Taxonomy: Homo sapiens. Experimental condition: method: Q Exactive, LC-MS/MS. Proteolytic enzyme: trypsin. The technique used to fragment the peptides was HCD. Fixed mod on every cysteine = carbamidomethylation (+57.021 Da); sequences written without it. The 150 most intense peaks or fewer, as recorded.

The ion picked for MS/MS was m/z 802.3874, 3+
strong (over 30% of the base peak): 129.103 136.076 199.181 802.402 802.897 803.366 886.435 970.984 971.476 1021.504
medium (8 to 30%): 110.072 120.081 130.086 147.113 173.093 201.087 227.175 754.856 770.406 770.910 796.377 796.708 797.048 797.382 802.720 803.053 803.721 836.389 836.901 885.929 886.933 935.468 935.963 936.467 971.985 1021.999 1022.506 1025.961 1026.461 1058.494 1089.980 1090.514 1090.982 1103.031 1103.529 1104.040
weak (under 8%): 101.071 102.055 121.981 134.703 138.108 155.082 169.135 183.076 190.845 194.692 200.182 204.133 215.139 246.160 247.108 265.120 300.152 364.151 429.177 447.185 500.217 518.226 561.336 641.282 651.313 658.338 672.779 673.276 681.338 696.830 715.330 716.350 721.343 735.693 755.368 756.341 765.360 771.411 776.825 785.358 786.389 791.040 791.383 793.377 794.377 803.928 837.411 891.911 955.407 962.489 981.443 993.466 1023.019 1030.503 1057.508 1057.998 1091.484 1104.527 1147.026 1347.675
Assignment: EAYTAVVYHNRSPDFHEEIK (90%)
Elemental formula: C108H157N29O34
Calculated mass: 2404.1448 Da
Precursor error: -1.8 ppm
From protein: Dedicator of cytokinesis protein 7 (DOCK7, Q96N67)
Residues: 614-633
Observed mass: 2404.140 Da
What each peak is: 147.113 [y1 +K], 754.856 [y12++], 836.389 [y13++ +Y], 885.929 [y14++ +V], 935.468 [y15++ +V], 970.984 [y16++ +A], 1021.504 [y17++ +T], 681.338 [y17+++], 1103.031 [y18++ +Y], 735.693 [y18+++], 201.087 [b2 +EA], 364.151 [b3 +Y], 129.103 [y1-H2O], 130.086 [y1-NH3], 962.489 [y16-NH3++], 183.076 [b2-H2O], 447.185 [b4-H2O], 518.226 [b5-H2O], 716.350 [b7-H2O], 793.377 [b14-H2O++], 102.055 [a1], 173.093 [a2], 796.377 [p-H2O+++], 247.108 [YT-H2O internal], 265.120 [YT internal], 110.072 [imm. H], 120.081 [imm. F], 136.076 [imm. Y], 796.708 [p-H2O+++ 13C], 797.048 [p-H2O+++ 13C2], 797.382 [p-H2O+++ 13C3], 886.435 [y14++ 13C], 886.933 [y14++ 13C2], 935.963 [y15++ 13C], 936.467 [y15++ 13C2], 1021.999 [y17++ 13C], 1022.506 [y17++ 13C2], 1103.529 [y18++ 13C], 1104.040 [y18++ 13C2]